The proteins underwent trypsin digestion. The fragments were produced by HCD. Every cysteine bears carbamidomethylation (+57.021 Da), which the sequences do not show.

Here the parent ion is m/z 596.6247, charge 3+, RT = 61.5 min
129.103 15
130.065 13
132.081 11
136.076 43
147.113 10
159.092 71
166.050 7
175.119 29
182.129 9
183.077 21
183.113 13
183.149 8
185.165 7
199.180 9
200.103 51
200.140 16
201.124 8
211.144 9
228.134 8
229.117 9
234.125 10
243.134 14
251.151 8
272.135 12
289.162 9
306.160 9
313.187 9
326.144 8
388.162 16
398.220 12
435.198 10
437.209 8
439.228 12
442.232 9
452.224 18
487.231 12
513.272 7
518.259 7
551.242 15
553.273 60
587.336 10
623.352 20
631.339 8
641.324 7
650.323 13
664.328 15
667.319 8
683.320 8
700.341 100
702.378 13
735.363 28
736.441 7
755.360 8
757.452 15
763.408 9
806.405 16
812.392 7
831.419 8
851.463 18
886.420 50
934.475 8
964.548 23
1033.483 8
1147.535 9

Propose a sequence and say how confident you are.
AQIEAQNFWFTYNR (99%)

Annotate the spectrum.
imm(Y)	136.076
imm(W)	159.092
y1	175.119
b2-NH3	183.077
b2	200.103
int. IE	243.134
y2-NH3	272.135
y2	289.162
b3	313.187
y3-NH3	435.198
b4	442.232
y3	452.224
b5	513.272
y4	553.273
b6	641.324
y5-NH3	683.320
y5	700.341
b7	755.360
y6	886.420
y7	1033.483
y8	1147.535
Looks chimeric with: EHGIVNFGQAALNMMR (3+), giving y2 306.160, y4 551.242, b6 650.323, y5 664.328, y6 735.363, y7 806.405